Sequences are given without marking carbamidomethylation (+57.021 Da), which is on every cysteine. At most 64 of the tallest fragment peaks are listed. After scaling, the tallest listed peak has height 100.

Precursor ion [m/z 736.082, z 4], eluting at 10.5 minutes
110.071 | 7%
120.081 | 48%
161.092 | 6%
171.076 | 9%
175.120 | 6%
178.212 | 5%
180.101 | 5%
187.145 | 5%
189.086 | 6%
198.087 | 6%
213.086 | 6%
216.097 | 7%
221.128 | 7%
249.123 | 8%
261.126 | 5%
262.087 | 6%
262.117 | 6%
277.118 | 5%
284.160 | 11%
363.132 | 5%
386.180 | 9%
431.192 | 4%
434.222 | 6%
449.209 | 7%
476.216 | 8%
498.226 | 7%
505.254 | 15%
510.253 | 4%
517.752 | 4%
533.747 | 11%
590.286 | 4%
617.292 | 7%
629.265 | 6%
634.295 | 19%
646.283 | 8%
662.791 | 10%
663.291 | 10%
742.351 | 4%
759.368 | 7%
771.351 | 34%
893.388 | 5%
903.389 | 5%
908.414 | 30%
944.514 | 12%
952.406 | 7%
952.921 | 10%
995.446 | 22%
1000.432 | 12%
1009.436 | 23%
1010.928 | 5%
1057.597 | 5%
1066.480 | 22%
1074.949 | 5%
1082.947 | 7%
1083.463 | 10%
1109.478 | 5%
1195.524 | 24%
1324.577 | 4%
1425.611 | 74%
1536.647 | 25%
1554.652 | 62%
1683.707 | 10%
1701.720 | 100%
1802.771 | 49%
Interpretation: STLM(ox)NTLFNTTFETEEASHHEACVR
How sure: 99%
Lower-ranked matches: none
Molecular formula: C123H189N35O45S2; Intensity explained: 86%; Cleavages seen: 18 of 24; Order not shown by the fragments: S1-T2, L3-M4, N5-F8, C23-V24
Fragment ions:
mz,ion
175.120,y1+
434.222,y3+
505.254,y4+
634.295,y5+
771.351,y6+
386.180,y6++
908.414,y7+
995.446,y8+
498.226,y8++
1066.480,y9+
533.747,y9++
1195.524,y10+
1324.577,y11+
662.791,y11++
1425.611,y12+
1554.652,y13+
1701.720,y14+
1802.771,y15+
952.406,y16++
1009.436,y17++
189.086,b2+
449.209,b4+
1536.647,y13-H2O+
1683.707,y14-H2O+
1000.432,y17-H2O++
171.076,b2-H2O+
284.160,b3-H2O+
431.192,b4-H2O+
646.283,b6-H2O+
759.368,b7-H2O+
161.092,a2+
198.087,int(NT-H2O)
216.097,int(NT)
221.128,int(TF-CO)
249.123,int(TF)
261.126,int(LM(ox))
262.087,int(M(ox)N)
262.117,int(FN)
277.118,int(FE)
363.132,int(M(ox)NT)
476.216,int(TLM(ox)N)
110.071,imm(H)
120.081,imm(F)
663.291,y11++ isotope

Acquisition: Enzyme used for proteolysis: trypsin. Data were collected on Orbitrap Fusion Lumos.